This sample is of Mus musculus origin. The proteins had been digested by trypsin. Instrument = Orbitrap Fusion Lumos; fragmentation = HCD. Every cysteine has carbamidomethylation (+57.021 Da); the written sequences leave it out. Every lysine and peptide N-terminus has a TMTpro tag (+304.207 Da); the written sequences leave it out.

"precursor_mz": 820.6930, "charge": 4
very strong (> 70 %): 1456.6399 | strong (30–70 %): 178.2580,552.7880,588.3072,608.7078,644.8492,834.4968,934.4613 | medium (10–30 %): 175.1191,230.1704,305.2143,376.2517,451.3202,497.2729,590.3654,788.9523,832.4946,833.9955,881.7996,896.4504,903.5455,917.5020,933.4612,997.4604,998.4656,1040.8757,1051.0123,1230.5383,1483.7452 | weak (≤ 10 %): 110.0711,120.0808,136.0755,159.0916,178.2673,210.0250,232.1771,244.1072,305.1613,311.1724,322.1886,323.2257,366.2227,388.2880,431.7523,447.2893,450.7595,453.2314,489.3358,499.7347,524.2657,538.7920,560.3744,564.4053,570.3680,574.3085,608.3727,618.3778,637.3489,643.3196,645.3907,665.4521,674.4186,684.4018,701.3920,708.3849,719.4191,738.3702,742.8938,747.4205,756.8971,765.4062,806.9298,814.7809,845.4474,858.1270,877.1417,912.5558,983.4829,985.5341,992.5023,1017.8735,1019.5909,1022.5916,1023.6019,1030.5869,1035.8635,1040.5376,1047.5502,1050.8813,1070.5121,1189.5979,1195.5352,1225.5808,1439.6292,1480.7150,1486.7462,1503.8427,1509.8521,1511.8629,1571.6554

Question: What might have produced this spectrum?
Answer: ALEEKPKDPECSSGMAIAMFR (confident, 99%)

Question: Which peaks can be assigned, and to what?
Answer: {"1456.6399": "y13", "608.7078": "b8+++", "376.2517": "b1", "590.3654": "b5++", "175.1191": "y1", "1230.5383": "y11", "305.2143": "tag ion", "1051.0123": "y16++", "903.5455": "b8-H2O++", "881.7996": "b16+++", "896.4504": "y8", "983.4829": "y9", "1070.5121": "y10", "747.4205": "b4", "489.3358": "b2", "453.2314": "y3", "912.5558": "b8++", "618.3778": "b3", "645.3907": "internal PKD", "524.2657": "y4", "570.3680": "b7+++", "305.1613": "y2-NH3", "322.1886": "y2", "708.3849": "y6", "637.3489": "y5", "120.0808": "Imm-F", "858.1270": "b15+++", "1571.6554": "y14"}

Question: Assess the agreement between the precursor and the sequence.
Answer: m/z calculated: 820.6894. Resulting error: +4.4 ppm.

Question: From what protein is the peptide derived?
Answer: Interferon-induced protein with tetratricopeptide repeats 3 (Ifit3, Q64345), residues 162 to 182; the same sequence is also encoded elsewhere (other genes: 1).

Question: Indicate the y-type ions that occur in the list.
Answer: y1, y2, y3, y4, y5, y6, y8, y9, y10, y11, y13, y14 and y16.

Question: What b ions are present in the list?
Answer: b1, b2, b3, b4, b5, b7, b8, b15 and b16.